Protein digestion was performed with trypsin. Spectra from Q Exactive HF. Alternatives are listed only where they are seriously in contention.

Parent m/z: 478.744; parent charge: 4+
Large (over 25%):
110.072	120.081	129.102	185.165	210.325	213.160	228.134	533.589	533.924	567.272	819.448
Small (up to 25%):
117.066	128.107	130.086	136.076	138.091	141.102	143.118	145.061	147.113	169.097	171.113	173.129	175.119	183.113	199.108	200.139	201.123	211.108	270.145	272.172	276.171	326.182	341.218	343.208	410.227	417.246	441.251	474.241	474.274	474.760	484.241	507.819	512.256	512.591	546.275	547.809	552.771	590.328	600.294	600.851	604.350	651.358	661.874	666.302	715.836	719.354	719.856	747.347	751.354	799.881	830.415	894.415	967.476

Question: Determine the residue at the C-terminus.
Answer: It is arginine (R).

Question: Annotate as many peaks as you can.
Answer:
| m/z | ion |
|---|---|
| 110.072 | immonium H |
| 120.081 | immonium F |
| 136.076 | immonium Y |
| 141.102 | int. PA-CO |
| 143.118 | int. AV-CO |
| 169.097 | int. PA |
| 171.113 | int. AV |
| 173.129 | int. VT-CO |
| 175.119 | y1 |
| 183.113 | int. VT-H2O |
| 185.165 | a2 |
| 199.108 | int. TP |
| 201.123 | int. VT |
| 213.160 | b2 |
| 270.145 | int. TPA |
| 272.172 | y2 |
| 326.182 | y3-NH3 |
| 343.208 | y3 |
| 441.251 | b8^2 |
| 474.241 | parent-H2O^4 |
| 533.589 | y13^3 |
| 533.924 | y13^3 isotope |
| 567.272 | y14^3 |
| 600.294 | y15^3 |
| 666.302 | y10^2 |
| 715.836 | y11^2 |
| 719.354 | y12-CH4SO^2 |
| 719.856 | y12-CH4SO^2 isotope |
| 747.347 | y6 |
| 751.354 | y12^2 |
| 799.881 | y13^2 |
| 830.415 | y7-CH4SO |
| 894.415 | y7 |
| 967.476 | y8-CH4SO |

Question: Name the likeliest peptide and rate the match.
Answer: IVTPAVYHHFQM(ox)EAPR
Confidence in the match: high

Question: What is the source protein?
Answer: Holliday junction branch migration complex subunit RuvB (ruvB, O32055), residues 317 to 332.